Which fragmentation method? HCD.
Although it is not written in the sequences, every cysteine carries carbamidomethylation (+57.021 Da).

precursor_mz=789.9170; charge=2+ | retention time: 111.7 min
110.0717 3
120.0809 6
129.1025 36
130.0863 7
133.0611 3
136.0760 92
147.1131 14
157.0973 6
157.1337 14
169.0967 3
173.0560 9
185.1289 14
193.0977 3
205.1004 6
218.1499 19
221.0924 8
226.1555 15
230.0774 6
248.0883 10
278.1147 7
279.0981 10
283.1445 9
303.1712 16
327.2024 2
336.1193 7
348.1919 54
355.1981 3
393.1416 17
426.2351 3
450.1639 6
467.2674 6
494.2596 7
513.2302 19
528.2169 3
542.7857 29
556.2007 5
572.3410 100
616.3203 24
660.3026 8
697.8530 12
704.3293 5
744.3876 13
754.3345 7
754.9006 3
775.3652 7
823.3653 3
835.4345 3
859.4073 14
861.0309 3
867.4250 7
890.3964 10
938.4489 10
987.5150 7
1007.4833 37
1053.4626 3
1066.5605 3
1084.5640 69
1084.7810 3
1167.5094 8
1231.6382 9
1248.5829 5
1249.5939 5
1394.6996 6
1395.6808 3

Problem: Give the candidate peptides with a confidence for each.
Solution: ALYFPKN(deam)GDPSGLAK
Probability: 99%

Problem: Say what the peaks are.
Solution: 147.1131 [y(1)] | 218.1499 [y(2)] | 572.3410 [y(6)] | 744.3876 [y(8)] | 987.5150 [y(10)] | 494.2596 [y(10)++] | 1084.5640 [y(11)] | 542.7857 [y(11)++] | 1231.6382 [y(12)] | 616.3203 [y(12)++] | 1394.6996 [y(13)] | 697.8530 [y(13)++] | 185.1289 [b(2)] | 348.1919 [b(3)] | 835.4345 [b(7)] | 1007.4833 [b(9)] | 1248.5829 [b(12)] | 129.1025 [y(1)-H2O] | 130.0863 [y(1)-NH3] | 1066.5605 [y(11)-H2O] | 157.1337 [a(2)] | 173.0560 [int(N(deam)G)] | 226.1555 [int(PK)] | 355.1981 [int(PSGL)] | 426.2351 [int(PSGLA)] | 513.2302 [int(PKN(deam)GD)] | 120.0809 [imm F] | 136.0760 [imm Y] | 1249.5939 [b(12) M+1]

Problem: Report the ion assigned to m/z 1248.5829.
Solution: Peak at m/z 1248.5829, assigned b(12): the first 12 residues (ALYFPKNGDPSG), charge 1+.

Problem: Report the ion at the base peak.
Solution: m/z: 572.3410 | Ion: y(6) | Description: the last 6 residues (PSGLAK), charge 1+